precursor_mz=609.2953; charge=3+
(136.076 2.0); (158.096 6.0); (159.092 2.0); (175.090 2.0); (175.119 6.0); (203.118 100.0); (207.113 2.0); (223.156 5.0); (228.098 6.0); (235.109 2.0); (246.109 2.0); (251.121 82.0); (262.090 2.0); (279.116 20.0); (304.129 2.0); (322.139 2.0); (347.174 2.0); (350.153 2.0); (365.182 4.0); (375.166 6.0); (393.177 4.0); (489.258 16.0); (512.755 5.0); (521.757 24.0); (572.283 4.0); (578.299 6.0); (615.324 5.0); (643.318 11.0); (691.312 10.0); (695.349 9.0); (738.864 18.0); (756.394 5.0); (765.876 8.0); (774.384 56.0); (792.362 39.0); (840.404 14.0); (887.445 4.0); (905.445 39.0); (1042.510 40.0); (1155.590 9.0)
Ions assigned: a2 = 251.121, y13++ = 774.384, y8 = 1042.510, y6 = 792.362, y7 = 905.445, y8++ = 521.757, b2 = 279.116, y12++ = 738.864, y3 = 489.258, y10-NH3++ = 643.318, y5 = 691.312, y11++ = 695.349, y9 = 1155.590, y13-NH3++ = 765.876, y1 = 175.119, internal ASS-H2O = 228.098, y9++ = 578.299, y8-H2O++ = 512.755, internal ASSF = 393.177, y7-H2O = 887.445, immonium W = 159.092, internal SF-CO = 207.113, internal SF = 235.109, internal ASS = 246.109, internal SSF-H2O = 304.129, internal SSF = 322.139, b3 = 350.153
Proposed peptide: FMASSFLHLTSDQWR (prob. 0.99)
Elemental formula: C83H120N22O23S
Calculated mass: 1824.8617 Da
Precursor error: +1.3 ppm
Explained intensity: 73%
Backbone bonds with an ion: 10 of 14
Source protein: Ig lambda-2 chain C region (Iglc2, P01844)
Measured neutral mass: 1824.864 Da
Stretches of unproven order: F1-M2, S5-F6, S11-D12, Q13-W14

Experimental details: Origin (species): Mus musculus. Experimental condition: material: brain. The digesting enzyme was trypsin. Which instrument? Q Exactive.